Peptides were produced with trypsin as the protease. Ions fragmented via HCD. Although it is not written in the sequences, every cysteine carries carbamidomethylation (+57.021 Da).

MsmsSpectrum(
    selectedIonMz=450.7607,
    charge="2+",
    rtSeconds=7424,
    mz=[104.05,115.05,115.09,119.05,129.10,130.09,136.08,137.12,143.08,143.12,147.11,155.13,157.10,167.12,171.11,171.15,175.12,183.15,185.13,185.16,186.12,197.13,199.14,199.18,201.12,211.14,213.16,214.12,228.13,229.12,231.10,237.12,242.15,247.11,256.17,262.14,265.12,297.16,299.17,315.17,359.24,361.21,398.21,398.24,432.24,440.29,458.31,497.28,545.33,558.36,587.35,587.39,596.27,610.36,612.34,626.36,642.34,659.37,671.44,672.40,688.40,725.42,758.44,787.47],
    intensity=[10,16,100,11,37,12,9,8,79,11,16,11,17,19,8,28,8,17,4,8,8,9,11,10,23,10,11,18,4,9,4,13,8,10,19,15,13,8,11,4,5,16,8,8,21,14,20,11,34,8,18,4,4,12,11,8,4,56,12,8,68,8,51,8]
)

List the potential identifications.
(+43.01)-VVNLAVDK [near certain, 99%]

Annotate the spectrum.
a1	115.09
b1	143.08
y6	659.37
y7	758.44
y1-H2O	129.10
y5	545.33
y4	432.24
y1	147.11
y3	361.21
y2	262.14
y1-NH3	130.09
internal-NLA	299.17
b2	242.15
internal-VNLA	398.24
y6-NH3	642.34